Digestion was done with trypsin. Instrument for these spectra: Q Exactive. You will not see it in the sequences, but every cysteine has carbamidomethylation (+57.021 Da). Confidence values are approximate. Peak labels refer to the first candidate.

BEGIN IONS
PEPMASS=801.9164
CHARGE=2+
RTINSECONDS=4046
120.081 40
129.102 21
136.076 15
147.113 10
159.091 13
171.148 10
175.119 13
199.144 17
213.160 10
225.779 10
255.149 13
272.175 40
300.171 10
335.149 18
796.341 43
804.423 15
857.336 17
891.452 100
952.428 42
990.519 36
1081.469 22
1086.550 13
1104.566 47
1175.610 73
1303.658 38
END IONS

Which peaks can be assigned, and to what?
imm. W (159.091), y1 (175.119), a2 (272.175), b2 (300.171), y8 (804.423), y9 (891.452), y10 (990.519), y11-H2O (1086.550), y11 (1104.566), y12 (1175.610), y13 (1303.658)

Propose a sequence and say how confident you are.
#1 WLQANVSAEVAASTR 99%

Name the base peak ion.
Identity of m/z 891.452: y9 - the last 9 residues (SAEVAASTR), charge 1+.